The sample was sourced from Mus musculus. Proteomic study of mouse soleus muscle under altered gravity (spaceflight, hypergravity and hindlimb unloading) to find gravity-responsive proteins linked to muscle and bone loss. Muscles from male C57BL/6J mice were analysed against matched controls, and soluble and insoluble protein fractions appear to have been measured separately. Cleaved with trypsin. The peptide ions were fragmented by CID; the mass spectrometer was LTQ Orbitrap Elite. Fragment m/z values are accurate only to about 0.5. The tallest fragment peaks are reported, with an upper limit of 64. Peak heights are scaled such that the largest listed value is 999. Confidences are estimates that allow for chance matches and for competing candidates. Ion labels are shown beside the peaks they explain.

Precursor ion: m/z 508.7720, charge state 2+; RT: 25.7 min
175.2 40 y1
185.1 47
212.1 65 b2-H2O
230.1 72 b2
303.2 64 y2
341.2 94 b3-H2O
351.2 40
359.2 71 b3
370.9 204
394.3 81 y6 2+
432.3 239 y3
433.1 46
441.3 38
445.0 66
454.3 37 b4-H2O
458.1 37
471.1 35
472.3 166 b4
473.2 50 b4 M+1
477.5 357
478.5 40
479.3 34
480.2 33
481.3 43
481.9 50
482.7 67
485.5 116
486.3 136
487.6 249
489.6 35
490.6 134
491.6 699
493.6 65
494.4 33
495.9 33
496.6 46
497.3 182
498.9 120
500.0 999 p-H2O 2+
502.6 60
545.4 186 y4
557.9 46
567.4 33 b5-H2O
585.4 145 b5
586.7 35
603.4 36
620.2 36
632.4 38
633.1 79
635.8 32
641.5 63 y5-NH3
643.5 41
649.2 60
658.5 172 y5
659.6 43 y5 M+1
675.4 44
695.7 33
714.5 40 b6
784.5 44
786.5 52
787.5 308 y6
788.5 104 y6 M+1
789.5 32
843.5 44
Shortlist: {"[+57.0215]-ATELIEQR": 0.60}
Observed mass: 1015.529 Da